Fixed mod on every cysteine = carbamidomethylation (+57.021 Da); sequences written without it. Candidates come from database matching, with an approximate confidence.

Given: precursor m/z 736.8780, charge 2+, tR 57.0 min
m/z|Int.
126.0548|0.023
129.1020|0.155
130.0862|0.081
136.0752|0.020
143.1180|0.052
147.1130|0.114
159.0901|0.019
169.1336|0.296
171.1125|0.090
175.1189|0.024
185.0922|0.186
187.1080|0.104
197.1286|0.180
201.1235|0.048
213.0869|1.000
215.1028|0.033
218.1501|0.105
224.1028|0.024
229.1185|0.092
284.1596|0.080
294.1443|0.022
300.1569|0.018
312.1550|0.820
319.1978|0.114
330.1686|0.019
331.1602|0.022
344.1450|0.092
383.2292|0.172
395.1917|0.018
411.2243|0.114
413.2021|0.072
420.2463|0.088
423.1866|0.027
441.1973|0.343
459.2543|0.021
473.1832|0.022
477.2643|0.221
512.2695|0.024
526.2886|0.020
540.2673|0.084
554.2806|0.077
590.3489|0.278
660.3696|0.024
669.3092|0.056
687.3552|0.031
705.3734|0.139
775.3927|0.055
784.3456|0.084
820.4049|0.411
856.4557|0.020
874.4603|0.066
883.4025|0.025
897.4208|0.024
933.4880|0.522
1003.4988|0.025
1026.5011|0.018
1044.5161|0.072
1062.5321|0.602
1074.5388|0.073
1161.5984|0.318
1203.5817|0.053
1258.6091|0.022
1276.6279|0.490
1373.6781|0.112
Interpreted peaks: y1 147.11; y2 218.15; y3 319.20; y4 420.25; y5 477.26; y6 590.35; y7 705.37; y8 820.40; y9 933.49; y10 1062.53; y11 1161.60; y12 1276.63; y13 1373.68; b2 197.13; b3 312.16; b4 411.22; b5 540.27; b8 883.40; y1-H2O 129.10; y1-NH3 130.09; y2-NH3 201.12; y5-H2O 459.25; y10-H2O 1044.52; y12-H2O 1258.61; b3-H2O 294.14; a2 169.13; a3 284.16; a4 383.23; a5 512.27; internal IG-CO 143.12; internal IG 171.11; internal PD-CO 185.09; internal DV-CO 187.11; internal PD 213.09; internal DV 215.10; internal VE 229.12; internal GTTA 331.16; internal DVE 344.15; internal PDVE 441.20; internal PDVEI 554.28; internal PDVEID 669.31
Suggested sequence: VPDVEIDDIGTTAK
Assignment confidence: 0.99
Precursor mass error: +0.6 ppm | Backbone bonds with an ion: 13 of 13 | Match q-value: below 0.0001 | Neutral mass: 1471.741 Da | Stretches of unproven order: none

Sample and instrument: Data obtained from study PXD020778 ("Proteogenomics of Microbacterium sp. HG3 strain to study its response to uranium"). This sample is of Microbacterium sp. origin. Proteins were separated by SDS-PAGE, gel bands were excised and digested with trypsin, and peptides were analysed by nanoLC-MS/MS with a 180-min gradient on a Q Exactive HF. Sample conditions: strain: HG3. Proteins were cut into peptides with trypsin. Mass spectrometer used: Q Exactive HF.